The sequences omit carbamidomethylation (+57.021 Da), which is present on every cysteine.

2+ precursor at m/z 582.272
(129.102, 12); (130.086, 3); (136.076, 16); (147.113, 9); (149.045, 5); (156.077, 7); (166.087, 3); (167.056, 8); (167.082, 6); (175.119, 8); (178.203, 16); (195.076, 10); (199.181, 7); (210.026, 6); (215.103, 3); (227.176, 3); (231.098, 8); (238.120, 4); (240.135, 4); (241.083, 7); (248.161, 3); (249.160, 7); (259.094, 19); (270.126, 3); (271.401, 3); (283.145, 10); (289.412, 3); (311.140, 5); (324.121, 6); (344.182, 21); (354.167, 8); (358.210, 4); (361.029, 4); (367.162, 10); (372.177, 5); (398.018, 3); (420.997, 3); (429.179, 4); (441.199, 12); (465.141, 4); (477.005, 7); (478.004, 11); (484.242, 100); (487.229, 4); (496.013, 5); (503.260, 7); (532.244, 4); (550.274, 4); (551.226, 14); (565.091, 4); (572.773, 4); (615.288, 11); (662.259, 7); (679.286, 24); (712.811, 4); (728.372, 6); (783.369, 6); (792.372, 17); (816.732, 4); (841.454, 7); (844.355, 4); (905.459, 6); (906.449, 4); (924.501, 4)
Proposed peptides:
1. EELIQNM(ox)DR (very strong)
Chemical formula: C46H78N14O19S; Bond coverage: 5 of 8; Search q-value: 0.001; Protein match: Nuclear receptor corepressor 2 (NCOR2, Q9Y618); Position in protein: 170-178; Taxon: Homo sapiens; Measured neutral mass: 1162.529 Da; Residues whose order the peaks leave open: N6-D8
Matched peaks: 175.119 y1, 551.226 y4, 679.286 y5, 792.372 y6, 905.459 y7, 259.094 b2, 372.177 b3, 487.229 y4-CH4SO, 615.288 y5-CH4SO, 662.259 y5-NH3, 728.372 y6-CH4SO, 841.454 y7-CH4SO, 241.083 b2-H2O, 354.167 b3-H2O, 231.098 a2, 344.182 a3, 550.274 p-CH4SO²⁺

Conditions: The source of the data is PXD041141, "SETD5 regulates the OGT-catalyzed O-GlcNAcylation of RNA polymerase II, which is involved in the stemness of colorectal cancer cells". Sample from Homo sapiens. The study asks how SETD5 drives stemness of colorectal cancer cells and whether it mediates OGT-catalyzed O-GlcNAcylation of RNA polymerase II. For mass spectrometry, Flag-tagged SETD5 was expressed in HEK293T cells together with OGT under OGA inhibitor (Thiamet-G) treatment, immunoprecipitated, and gel-digested to map its O-GlcNAcylation sites. Sample details: material: cells; genotype: overexpression of Flag-tagged SETD5 and OGT; treatment: Thiamet-G (OGA inhibitor); extract: anti-FLAG immunoprecipitation, SETD5 gel band in-gel tryptic digest. The protease here was trypsin. These are HCD spectra acquired on Orbitrap Fusion Lumos.